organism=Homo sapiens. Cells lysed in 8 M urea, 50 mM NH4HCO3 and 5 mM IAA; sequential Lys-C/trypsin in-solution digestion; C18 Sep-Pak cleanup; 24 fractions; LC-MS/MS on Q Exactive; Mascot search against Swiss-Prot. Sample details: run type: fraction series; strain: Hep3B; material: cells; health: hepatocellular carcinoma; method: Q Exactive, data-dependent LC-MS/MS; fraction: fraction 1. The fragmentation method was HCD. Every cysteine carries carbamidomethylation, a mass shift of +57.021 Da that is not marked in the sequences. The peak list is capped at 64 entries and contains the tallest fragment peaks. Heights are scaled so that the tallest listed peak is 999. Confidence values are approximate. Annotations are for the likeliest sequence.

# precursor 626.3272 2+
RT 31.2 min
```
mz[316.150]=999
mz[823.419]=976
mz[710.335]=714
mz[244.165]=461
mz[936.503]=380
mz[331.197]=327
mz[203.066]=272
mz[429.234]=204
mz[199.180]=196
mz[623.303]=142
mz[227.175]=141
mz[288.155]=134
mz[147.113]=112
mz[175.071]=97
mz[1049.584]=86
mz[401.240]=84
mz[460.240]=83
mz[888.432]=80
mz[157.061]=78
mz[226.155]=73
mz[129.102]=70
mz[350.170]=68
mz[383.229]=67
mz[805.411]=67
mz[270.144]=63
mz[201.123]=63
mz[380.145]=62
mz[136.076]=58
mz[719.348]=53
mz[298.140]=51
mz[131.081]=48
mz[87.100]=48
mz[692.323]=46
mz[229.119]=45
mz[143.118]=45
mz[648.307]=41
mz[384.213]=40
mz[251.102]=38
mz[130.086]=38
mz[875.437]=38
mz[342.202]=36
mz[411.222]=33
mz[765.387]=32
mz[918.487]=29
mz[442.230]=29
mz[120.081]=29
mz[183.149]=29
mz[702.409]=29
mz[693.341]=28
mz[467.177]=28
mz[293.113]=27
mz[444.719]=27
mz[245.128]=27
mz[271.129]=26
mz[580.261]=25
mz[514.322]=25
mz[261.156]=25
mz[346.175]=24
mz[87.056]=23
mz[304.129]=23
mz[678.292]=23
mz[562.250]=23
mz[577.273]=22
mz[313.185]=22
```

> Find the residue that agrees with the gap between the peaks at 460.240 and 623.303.
Spacing 163.063 -> tyrosine (Y), residue mass 163.063.

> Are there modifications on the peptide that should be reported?
No, there is none to report.

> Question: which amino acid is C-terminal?
Lysine (K)

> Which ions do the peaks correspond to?
147.113 → y(1)+ +K
244.165 → y(2)+ +P
331.197 → y(3)+ +S
460.240 → y(4)+ +E
623.303 → y(5)+ +Y
710.335 → y(6)+ +S
823.419 → y(7)+ +L
936.503 → y(8)+ +L
1049.584 → y(9)+ +L
203.066 → b(2)+ +SD
316.150 → b(3)+ +L
429.234 → b(4)+ +L
129.102 → y(1)-H2O+
130.086 → y(1)-NH3+
226.155 → y(2)-H2O+
313.185 → y(3)-H2O+
442.230 → y(4)-H2O+
692.323 → y(6)-H2O+
805.411 → y(7)-H2O+
918.487 → y(8)-H2O+
298.140 → b(3)-H2O+
411.222 → b(4)-H2O+
175.071 → a(2)+
288.155 → a(3)+
401.240 → a(4)+
199.180 → int(LL-CO)
201.123 → int(LS)
227.175 → int(LL)
229.119 → int(DL)
251.102 → int(SY)
293.113 → int(YE)
342.202 → int(DLL)
380.145 → int(SYE)
467.177 → int(SYES)
136.076 → immonium Y

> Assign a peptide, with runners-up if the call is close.
SDLLLSYESPK - high, 99%

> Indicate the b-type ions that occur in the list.
b2, b3 and b4.

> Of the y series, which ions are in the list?
y1, y2, y3, y4, y5, y6, y7, y8 and y9.

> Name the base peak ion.
Peak at m/z 316.150, assigned b(3)+: the first 3 residues (SDL), charge 1+.

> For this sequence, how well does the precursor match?
Theoretical m/z 626.3270; mass error +0.3 ppm.